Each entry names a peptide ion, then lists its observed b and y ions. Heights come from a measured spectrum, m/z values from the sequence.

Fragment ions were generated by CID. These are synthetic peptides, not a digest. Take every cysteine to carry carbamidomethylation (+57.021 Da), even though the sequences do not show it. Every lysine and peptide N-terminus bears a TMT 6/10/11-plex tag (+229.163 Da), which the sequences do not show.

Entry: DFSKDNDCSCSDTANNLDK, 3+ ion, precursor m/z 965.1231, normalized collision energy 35
[1842.78, 125][y14+] [1774.78, 125][b11+] [1613.71, 250][y12+] [1453.68, 42][y11+] [1366.65, 83][y10+]
[1280.65, 166][b7+] [1275.09, 375][y18++] [1259.55, 458][b18++] [1206.62, 125][y9+] [1202.03, 125][b17++]
[1165.63, 83][b6+] [1158.04, 42][y16++] [1145.49, 208][b16++] [1119.58, 166][y8+] [1088.47, 208][b15++]
[1051.58, 125][b5+] [1031.45, 83][b14++] [1004.56, 375][y7+] [995.93, 83][b13++] [979.41, 83][y15++]
[945.41, 958][b12++] [936.56, 291][b4+] [921.89, 874][y14++] [903.51, 333][y6+] [887.89, 250][b11++]
[864.87, 125][y13++] [844.38, 125][b10++] [832.47, 291][y5+] [807.36, 83][y12++] [764.36, 83][b9++]
[727.34, 42][y11++] [720.85, 83][b8++] [718.43, 166][y4+] [640.83, 999][b7++] [604.39, 125][y3+]
[603.81, 42][y9++] [560.30, 42][y8++] [526.29, 375][b5++] [491.30, 125][y2+] [468.78, 83][b4++]
[376.28, 458][y1+] [345.20, 125][b1+]

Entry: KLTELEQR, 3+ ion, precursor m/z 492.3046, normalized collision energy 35
[888.48, 30][y7+] [775.39, 40][y6+] [674.35, 40][y5+] [650.90, 250][b7++] [587.43, 969][b1+]
[586.87, 999][b6++] [545.30, 70][y4+] [522.35, 240][b5++] [465.80, 310][b4++] [444.74, 20][y7++]
[432.22, 20][y3+] [401.28, 80][b3++] [350.76, 50][b2++] [303.18, 559][y2+] [294.22, 50][b1++]
[175.12, 30][y1+]

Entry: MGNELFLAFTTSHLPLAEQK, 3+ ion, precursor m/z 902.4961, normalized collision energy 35
[1541.79, 60][b12+] [1454.76, 30][b11+] [1453.82, 20][y11+] [1353.71, 50][b10+] [1352.77, 20][y10+]
[1252.66, 90][b9+] [1251.73, 40][y9+] [1173.14, 20][y19++] [1165.61, 80][b19++] [1164.69, 80][y8+]
[1144.63, 10][y18++] [1105.59, 150][b8+] [1101.58, 50][b18++] [1087.61, 10][y17++] [1037.06, 40][b17++]
[1034.55, 100][b7+] [1027.63, 190][y7+] [1023.09, 20][y16++] [1001.54, 40][b16++] [966.54, 10][y15++]
[945.00, 10][b15++] [921.47, 120][b6+] [914.55, 999][y6+] [893.01, 30][y14++] [839.93, 310][b13++]
[836.47, 30][y13++] [817.50, 90][y5+] [800.95, 20][y12++] [774.40, 80][b5+] [727.41, 20][y11++]
[704.41, 90][y4+] [676.89, 70][y10++] [661.32, 40][b4+] [633.38, 70][y3+] [626.37, 60][y9++]
[582.85, 20][y8++] [514.32, 20][y7++] [504.33, 60][y2+] [457.78, 10][y6++] [376.28, 80][y1+]

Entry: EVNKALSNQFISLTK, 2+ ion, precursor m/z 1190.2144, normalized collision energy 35
[1922.15, 130][y13+] [1903.11, 240][b13+] [1808.10, 90][y12+] [1790.02, 230][b12+] [1702.99, 929][b11+]
[1589.91, 549][b10+] [1450.85, 500][y11+] [1442.84, 370][b9+] [1379.81, 420][y10+] [1314.78, 300][b8+]
[1266.73, 689][y9+] [1200.74, 140][b7+] [1179.69, 120][y8+] [1113.70, 999][b6+] [1065.65, 190][y7+]
[1011.11, 909][y14++] [1002.58, 250][b14++] [1000.62, 539][b5+] [961.58, 160][y13++] [952.06, 140][b13++]
[937.59, 330][y6+] [929.58, 420][b4+] [904.56, 190][y12++] [895.51, 140][b12++] [852.00, 290][b11++]
[795.46, 250][b10++] [790.52, 270][y5+] [725.93, 20][y11++] [721.92, 190][b9++] [690.41, 10][y10++]
[677.44, 759][y4+] [657.89, 30][b8++] [633.87, 10][y9++] [600.87, 20][b7++] [590.41, 180][y3+]
[572.32, 110][b3+] [477.32, 350][y2+] [458.28, 80][b2+] [376.28, 200][y1+] [359.21, 90][b1+]